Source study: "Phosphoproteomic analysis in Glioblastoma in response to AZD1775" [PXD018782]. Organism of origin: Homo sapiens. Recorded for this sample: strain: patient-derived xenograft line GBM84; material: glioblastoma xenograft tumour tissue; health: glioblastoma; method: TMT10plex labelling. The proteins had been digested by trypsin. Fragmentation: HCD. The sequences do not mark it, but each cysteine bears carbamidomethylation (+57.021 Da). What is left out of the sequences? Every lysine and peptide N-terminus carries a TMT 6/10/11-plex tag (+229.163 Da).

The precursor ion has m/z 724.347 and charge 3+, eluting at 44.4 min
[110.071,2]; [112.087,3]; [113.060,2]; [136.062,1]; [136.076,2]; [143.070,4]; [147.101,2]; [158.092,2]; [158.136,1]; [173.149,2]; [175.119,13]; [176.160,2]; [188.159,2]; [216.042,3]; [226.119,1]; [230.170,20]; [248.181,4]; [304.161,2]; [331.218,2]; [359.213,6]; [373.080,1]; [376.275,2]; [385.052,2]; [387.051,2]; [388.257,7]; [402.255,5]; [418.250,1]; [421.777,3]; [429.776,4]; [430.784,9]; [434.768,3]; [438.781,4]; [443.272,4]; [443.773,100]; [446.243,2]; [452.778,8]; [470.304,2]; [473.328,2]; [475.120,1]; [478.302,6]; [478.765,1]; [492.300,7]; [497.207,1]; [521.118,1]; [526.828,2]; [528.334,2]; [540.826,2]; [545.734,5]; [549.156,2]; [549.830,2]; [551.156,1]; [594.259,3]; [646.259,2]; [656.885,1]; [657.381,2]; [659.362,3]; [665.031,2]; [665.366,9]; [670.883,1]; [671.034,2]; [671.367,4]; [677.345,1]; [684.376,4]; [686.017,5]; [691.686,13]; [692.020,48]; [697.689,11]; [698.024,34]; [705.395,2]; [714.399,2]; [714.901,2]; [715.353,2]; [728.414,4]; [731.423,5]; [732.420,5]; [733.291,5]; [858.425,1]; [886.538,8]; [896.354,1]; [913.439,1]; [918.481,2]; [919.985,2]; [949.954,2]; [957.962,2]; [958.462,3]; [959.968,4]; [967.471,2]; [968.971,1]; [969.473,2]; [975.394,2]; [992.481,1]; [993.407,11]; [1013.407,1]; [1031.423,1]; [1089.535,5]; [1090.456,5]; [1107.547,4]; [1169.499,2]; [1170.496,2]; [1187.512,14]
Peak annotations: 175.119 -> y1, 304.161 -> y2, 646.259 -> y4, 733.291 -> y5, 896.354 -> y6, 993.407 -> y7, 497.207 -> y7++, 1090.456 -> y8, 545.734 -> y8++, 1187.512 -> y9, 594.259 -> y9++, 359.213 -> b1, 446.243 -> b2, 402.255 -> b3++, 158.092 -> y1-NH3, 975.394 -> y7-H2O, 1169.499 -> y9-H2O, 1170.496 -> y9-NH3, 886.538 -> b4-H3PO4, 443.773 -> b4-H3PO4++, 492.300 -> b5-H3PO4++, 540.826 -> b6-H3PO4++, 670.883 -> b8-H3PO4++, 714.399 -> b9-H3PO4++, 331.218 -> a1, 418.250 -> a2, 691.686 -> parent-H3PO4+++, 373.080 -> internal-Y[+79.9663]E, 112.087 -> R-NH3 immonium, 136.076 -> Y immonium, 216.042 -> Y(ph) immonium, 230.170 -> cleaved tag, 714.901 -> b9-H3PO4++ iso1
Best match: ESKT[+79.9663]PPPYSVY[+79.9663]ER
Reliability: confident, 99%
Modified residues: phosphorylation on T4 and phosphorylation on Y11 | Calculated mass: 2170.0154 Da | Intensity explained: 48% | Bonds covered: 11 of 12 | From protein: Dedicator of cytokinesis protein 4 (DOCK4, Q8N1I0) | Observed mass: 2170.019 Da | Residues the ladder does not order: V10-Y11